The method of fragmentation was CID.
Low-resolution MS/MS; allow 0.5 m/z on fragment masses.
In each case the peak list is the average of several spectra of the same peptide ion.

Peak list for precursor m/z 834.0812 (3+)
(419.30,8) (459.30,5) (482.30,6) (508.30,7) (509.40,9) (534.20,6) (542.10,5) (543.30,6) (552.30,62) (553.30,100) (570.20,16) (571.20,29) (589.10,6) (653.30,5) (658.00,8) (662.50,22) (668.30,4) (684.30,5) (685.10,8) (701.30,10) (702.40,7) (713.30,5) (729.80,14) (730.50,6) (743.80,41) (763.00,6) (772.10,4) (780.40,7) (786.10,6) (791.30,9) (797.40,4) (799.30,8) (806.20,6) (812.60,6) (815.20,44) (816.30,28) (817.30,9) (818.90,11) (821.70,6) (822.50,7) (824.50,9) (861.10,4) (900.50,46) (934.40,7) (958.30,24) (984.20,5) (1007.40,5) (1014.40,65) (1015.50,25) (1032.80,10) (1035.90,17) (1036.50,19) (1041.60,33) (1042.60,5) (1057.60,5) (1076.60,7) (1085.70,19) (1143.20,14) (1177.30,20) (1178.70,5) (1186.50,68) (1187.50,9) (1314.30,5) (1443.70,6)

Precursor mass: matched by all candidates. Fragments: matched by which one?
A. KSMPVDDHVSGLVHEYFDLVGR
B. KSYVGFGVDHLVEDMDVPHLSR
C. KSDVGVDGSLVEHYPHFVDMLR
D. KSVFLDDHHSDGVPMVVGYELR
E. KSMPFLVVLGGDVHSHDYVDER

C, i.e. KSDVGVDGSLVEHYPHFVDMLR.

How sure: 99%
Interpreted peaks: {"y3": 419.30, "y4": 534.20, "y6": 780.40, "y8": 1014.40, "y9": 1177.30, "y10^2+": 658.00, "y11": 1443.70, "y12^2+": 772.10, "y15^2+": 900.50, "y17^2+": 1007.40, "y18^2+": 1036.50, "y19^2+": 1085.70, "y20^2+": 1143.20, "y21^3+": 791.30, "b7": 701.30, "b10": 958.30, "b11": 1057.60, "b13^2+": 662.50, "b14^2+": 743.80, "b16^2+": 861.10, "b17^2+": 934.40, "b18^2+": 984.20, "b19^2+": 1041.60, "y11-H2O^2+": 713.30, "b7-NH3": 684.30, "b13-H2O^2+": 653.30, "b19-H2O^2+ or b19-NH3^2+": 1032.80, "b12 or y21^2+": 1186.50, "y8 isotope": 1015.50}